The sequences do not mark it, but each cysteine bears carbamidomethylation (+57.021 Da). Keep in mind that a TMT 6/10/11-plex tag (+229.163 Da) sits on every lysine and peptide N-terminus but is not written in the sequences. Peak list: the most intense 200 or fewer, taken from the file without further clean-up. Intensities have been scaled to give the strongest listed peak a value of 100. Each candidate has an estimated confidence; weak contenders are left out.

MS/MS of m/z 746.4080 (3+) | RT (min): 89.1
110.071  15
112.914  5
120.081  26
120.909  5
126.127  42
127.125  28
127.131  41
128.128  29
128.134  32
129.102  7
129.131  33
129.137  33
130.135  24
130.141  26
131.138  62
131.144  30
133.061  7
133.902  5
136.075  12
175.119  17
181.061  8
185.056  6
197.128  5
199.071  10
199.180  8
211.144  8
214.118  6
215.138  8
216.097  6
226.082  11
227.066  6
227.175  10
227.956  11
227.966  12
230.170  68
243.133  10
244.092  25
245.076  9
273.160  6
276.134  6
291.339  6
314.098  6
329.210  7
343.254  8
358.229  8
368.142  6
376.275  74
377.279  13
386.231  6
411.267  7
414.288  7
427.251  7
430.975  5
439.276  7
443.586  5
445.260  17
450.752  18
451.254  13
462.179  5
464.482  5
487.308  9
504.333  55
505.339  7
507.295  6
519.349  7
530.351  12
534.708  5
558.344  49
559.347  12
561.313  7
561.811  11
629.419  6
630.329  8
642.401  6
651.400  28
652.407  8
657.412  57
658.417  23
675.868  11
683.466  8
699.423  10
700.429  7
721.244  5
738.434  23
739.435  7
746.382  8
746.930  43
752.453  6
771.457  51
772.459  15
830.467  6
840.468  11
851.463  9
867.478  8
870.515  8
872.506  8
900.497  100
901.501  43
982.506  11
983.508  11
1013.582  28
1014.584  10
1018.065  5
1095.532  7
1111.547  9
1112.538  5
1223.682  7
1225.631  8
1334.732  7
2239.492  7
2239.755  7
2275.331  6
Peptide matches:
- QSLVNELLEDESFQK (very strong)
PTMs: only the fixed ones
Elemental formula: C93[13C]8H163N21[15N]2O33
Theoretical neutral mass: 2236.1993 Da
Error: +1.3 ppm
Share of listed intensity explained: 72%
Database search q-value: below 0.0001
Protein match: RE53401p (Dmel\CG1142, Q8STI6)
Position in protein: 235-249
Measured neutral mass: 2236.202 Da
Order not shown by the fragments: none
Peak labels: Imm-F 120.081, reporter ion 126.127, reporter ion 127.125, reporter ion 127.131, reporter ion 128.128, reporter ion 128.134, reporter ion 129.131, reporter ion 129.137, reporter ion 130.135, reporter ion 130.141, reporter ion 131.138, reporter ion 131.144, internal LL-CO 199.180, internal VN 214.118, internal EL-CO 215.138, internal NE-CO 216.097, internal NE-H2O 226.082, internal ED-H2O 227.066, internal LL 227.175, whole tag 230.170, internal EL 243.133, internal NE 244.092, internal ED 245.076, internal FQ 276.134, b1 358.229, y1 376.275, y1 isotope 377.279, b2-H2O 427.251, b2 445.260, y2-NH3 487.308, y2 504.333, y2 isotope 505.339, a3 530.351, b3 558.344, b3 isotope 559.347, a4 629.419, y3 651.400, y3 isotope 652.407, b4 657.412, b4 isotope 658.417, y4 738.434, y4 isotope 739.435, b5 771.457, b5 isotope 772.459, y5 867.478, a6 872.506, b6 900.497, b6 isotope 901.501, y6 982.506, y6 isotope 983.508, b7 1013.582, b7 isotope 1014.584, y7 1111.547

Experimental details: The sample was prepared from Drosophila melanogaster. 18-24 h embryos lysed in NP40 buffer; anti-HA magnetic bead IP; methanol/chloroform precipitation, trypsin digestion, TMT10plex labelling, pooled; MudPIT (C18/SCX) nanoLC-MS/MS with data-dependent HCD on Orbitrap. Sample details: material: embryos; time: 18-24 h after egg laying; extract: anti-HA immunoprecipitation; mixed conditions: BRWD3-HA IP and Oregon-R control IP, 3 replicates each. Proteolysis: trypsin. Data were collected with HCD fragmentation on Orbitrap Fusion.